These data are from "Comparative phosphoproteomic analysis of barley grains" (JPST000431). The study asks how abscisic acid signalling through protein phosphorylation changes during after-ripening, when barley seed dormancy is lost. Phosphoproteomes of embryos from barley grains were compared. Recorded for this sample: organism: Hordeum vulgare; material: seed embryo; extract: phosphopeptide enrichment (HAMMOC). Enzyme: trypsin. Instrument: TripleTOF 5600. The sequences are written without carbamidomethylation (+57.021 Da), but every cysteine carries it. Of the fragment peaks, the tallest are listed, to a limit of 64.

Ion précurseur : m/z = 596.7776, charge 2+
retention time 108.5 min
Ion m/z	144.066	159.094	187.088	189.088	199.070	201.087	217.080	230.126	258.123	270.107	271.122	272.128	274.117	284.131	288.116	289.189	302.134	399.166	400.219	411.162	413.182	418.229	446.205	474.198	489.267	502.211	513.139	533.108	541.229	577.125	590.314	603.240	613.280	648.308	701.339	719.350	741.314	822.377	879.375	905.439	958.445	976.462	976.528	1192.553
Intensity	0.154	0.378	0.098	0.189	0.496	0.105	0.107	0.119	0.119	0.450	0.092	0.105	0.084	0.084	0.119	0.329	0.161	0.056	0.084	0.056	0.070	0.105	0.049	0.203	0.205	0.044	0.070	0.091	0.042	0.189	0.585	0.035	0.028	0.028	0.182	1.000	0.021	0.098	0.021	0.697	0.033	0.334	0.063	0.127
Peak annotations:
289.189 y3
418.229 y4
489.267 y5
590.314 y6
719.350 y7
905.439 y8
976.462 y9
217.080 b2
288.116 b3
474.198 b4
603.240 b5
400.219 y4-18
701.339 y7-18
958.445 y9-18
199.070 b2-18
270.107 b3-18
189.088 a2
446.205 a4
1192.553 precursor
201.087 internal-AE
258.123 internal-AW
302.134 internal-ETA
159.094 imm. W
Leading candidate: DTAWETAEAAK [99%]
Elemental formula: C51H77N13O20
Calculated mass: 1191.5408 Da
Precursor mass error: -0.1 ppm
Explained intensity: 79%
Bond coverage: 7 of 10
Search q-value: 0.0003
Measured neutral mass: 1191.541 Da